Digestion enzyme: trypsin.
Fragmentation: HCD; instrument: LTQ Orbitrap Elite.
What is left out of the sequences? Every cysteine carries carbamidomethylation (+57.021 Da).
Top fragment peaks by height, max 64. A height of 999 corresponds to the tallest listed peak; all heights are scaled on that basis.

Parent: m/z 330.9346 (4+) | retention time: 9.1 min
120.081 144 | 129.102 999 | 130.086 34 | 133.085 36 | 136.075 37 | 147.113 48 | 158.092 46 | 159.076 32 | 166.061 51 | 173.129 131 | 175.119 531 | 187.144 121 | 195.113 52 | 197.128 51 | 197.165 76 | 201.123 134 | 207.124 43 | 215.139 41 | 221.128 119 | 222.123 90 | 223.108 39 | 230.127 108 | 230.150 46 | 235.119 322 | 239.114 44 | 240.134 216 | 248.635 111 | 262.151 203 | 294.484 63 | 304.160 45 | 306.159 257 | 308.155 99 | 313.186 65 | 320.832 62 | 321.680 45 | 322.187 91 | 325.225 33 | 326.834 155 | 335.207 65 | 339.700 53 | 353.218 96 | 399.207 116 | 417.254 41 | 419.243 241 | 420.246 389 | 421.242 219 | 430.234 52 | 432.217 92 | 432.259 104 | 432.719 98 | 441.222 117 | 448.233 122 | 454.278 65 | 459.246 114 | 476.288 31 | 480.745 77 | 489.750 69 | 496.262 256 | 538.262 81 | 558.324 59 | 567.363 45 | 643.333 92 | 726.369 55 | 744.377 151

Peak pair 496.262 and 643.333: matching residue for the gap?
They sit 147.071 apart, and that matches phenylalanine (F) (residue mass 147.068).

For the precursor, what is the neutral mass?
Multiplying (m/z − 1.00728) by 4 gives a neutral mass of 1319.709 Da.

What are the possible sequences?
TKIPHTFPHSR
Estimated confidence: secure, 99%

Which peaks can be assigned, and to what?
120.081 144 F immonium | 129.102 999 unknown | 130.086 34 unknown | 133.085 36 unknown | 136.075 37 unknown | 147.113 48 unknown | 158.092 46 y1-NH3+ | 159.076 32 unknown | 166.061 51 unknown | 173.129 131 unknown | 175.119 531 y1+ | 187.144 121 unknown | 195.113 52 unknown | 197.128 51 unknown | 197.165 76 unknown | 201.123 134 unknown | 207.124 43 unknown | 215.139 41 unknown | 221.128 119 unknown | 222.123 90 unknown | 223.108 39 unknown | 230.127 108 unknown | 230.150 46 b2+ | 235.119 322 unknown | 239.114 44 unknown | 240.134 216 unknown | 248.635 111 y4++ | 262.151 203 y2+ | 294.484 63 y7+++ | 304.160 45 unknown | 306.159 257 unknown | 308.155 99 unknown | 313.186 65 unknown | 320.832 62 unknown | 321.680 45 unknown | 322.187 91 unknown | 325.225 33 b3-H2O+ | 326.834 155 y8+++ | 335.207 65 unknown | 339.700 53 b6++ | 353.218 96 unknown | 399.207 116 y3+ | 417.254 41 unknown | 419.243 241 unknown | 420.246 389 unknown | 421.242 219 unknown | 430.234 52 unknown | 432.217 92 y7-H2O++ | 432.259 104 unknown | 432.719 98 y7-H2O++ isotope | 441.222 117 y7++ | 448.233 122 unknown | 454.278 65 unknown | 459.246 114 unknown | 476.288 31 unknown | 480.745 77 y8-H2O++ | 489.750 69 y8++ | 496.262 256 y4+ | 538.262 81 unknown | 558.324 59 unknown | 567.363 45 unknown | 643.333 92 y5+ | 726.369 55 y6-H2O+ | 744.377 151 y6+